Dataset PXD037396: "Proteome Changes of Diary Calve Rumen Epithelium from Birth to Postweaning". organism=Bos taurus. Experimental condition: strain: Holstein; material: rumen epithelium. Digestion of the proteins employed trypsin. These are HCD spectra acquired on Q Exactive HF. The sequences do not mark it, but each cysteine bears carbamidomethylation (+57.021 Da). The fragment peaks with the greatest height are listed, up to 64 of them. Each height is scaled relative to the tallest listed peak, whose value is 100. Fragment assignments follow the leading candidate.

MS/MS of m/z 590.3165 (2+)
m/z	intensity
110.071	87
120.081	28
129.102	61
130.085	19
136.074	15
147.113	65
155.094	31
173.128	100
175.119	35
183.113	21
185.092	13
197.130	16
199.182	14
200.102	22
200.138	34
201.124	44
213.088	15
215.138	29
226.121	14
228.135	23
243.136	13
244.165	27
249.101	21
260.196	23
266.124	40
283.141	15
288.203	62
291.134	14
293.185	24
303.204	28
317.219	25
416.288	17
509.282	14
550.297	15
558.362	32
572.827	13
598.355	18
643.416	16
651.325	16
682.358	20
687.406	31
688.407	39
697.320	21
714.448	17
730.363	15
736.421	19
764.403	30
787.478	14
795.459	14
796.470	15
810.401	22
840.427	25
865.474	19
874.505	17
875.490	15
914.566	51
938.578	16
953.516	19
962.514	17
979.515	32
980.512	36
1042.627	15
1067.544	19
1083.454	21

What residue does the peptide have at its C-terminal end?
Lysine [K].

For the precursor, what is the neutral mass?
1178.618 Da = 2 × (m/z − 1.00728).

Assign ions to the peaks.
| m/z | ion |
|---|---|
| 147.113 | y1 |
| 260.196 | y2 |
| 736.421 | y6 |
| 865.474 | y7 |
| 979.515 | y8 |
| 201.124 | b2 |
| 129.102 | y1-H2O |
| 130.085 | y1-NH3 |
| 183.113 | b2-H2O |
| 173.128 | a2 |
| 136.074 | immonium Y |
| 980.512 | y8 iso1 |

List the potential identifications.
{"SLNEELAYLK": "99%"}